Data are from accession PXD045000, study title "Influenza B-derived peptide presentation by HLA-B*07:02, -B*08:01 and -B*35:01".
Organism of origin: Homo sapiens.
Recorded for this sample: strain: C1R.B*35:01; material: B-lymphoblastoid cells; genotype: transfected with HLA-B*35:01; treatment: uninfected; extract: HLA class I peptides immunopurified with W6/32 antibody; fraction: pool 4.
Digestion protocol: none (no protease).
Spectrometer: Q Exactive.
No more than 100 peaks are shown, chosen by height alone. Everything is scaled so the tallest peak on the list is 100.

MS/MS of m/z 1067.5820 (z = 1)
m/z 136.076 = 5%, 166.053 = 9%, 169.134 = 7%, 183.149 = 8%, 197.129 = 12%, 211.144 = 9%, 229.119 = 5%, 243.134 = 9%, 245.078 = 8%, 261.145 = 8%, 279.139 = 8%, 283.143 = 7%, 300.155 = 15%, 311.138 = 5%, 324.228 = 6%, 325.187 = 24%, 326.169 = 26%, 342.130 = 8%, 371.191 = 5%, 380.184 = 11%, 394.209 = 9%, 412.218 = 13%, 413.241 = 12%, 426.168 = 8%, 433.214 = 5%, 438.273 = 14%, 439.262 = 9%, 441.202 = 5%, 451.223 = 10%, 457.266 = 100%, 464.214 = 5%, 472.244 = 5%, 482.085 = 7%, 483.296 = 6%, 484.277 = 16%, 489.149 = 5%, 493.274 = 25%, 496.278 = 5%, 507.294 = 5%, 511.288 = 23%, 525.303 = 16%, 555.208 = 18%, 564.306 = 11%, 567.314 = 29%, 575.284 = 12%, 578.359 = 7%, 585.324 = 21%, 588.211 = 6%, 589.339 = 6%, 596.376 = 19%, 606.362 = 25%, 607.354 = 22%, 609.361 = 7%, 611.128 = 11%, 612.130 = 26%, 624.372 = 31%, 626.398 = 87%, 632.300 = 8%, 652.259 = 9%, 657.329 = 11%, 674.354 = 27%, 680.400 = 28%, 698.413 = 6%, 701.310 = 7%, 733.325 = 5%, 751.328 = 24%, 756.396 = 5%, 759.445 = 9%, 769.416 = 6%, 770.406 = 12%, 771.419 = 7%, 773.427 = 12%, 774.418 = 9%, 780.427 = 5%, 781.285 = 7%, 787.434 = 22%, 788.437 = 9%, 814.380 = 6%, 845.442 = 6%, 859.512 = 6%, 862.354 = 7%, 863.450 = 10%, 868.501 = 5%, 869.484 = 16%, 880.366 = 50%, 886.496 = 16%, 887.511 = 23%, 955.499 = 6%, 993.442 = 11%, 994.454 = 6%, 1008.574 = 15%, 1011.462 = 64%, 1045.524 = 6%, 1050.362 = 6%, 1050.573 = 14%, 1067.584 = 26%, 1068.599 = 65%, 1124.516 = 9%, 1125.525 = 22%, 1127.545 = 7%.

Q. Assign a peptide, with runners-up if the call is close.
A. LPLNSVYVY
How sure: very strong

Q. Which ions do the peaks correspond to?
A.
ion	m/z
imm(Y)	136.076
a2	183.149
b2	211.144
b3	324.228
b4	438.273
b5-H2O	507.294
b5	525.303
a6	596.376
b6-H2O	606.362
b6	624.372
a7	759.445
b7-NH3	770.406
b7	787.434
b7 M+1	788.437
b8-NH3	869.484
b8	886.496
precursor	1067.584

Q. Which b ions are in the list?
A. b2, b3, b4, b5, b6, b7 and b8.

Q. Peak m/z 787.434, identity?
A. m/z: 787.434 | Ion: b7 | Description: the first 7 residues (LPLNSVY), charge 1+

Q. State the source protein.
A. Cyclin-I (CCNI, Q14094), residues 254 to 262.